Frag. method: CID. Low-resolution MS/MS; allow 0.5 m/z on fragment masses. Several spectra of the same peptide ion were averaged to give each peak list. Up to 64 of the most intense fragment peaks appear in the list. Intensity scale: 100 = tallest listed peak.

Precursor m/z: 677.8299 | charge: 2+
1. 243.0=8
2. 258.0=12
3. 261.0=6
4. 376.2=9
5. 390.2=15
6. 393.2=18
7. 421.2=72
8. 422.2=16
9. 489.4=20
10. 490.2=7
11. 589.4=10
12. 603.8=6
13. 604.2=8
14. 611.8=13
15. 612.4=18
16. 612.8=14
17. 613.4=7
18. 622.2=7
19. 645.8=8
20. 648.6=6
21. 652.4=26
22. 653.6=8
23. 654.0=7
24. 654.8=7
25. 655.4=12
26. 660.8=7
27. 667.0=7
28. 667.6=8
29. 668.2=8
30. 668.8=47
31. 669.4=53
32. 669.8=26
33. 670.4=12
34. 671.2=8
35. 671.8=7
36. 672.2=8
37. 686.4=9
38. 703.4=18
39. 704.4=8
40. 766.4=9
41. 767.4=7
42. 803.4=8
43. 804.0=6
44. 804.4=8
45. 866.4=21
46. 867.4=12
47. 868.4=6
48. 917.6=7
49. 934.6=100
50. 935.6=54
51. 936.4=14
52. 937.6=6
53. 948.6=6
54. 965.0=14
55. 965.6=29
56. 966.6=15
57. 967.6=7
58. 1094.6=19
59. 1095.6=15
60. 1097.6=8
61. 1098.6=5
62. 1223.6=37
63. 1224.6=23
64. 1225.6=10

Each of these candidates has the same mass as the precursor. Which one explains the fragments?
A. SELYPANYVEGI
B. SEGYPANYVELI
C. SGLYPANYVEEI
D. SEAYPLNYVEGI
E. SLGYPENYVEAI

Select C (SGLYPANYVEEI). Matched ions (b and y): 1 for A, 1 for B, 15 for C, 1 for D and 5 for E.

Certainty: very high, 99%
Fragment ions:
  258.0 b3
  261.0 y2
  390.2 y3
  393.2 a4
  421.2 b4
  422.2 b4 iso1
  489.4 y4
  589.4 b6
  652.4 y5
  653.6 y5 iso1
  668.8 p-H2O++
  686.4 b7-NH3
  703.4 b7
  704.4 b7 iso1
  766.4 y6
  866.4 b8
  867.4 b8 iso1
  917.6 y8-NH3
  934.6 y8
  935.6 y8 iso1
  948.6 b9-NH3
  965.6 b9
  966.6 b9 iso1
  1094.6 b10
  1095.6 b10 iso1
  1097.6 y9
  1098.6 y9 iso1
  1223.6 b11
  1224.6 b11 iso1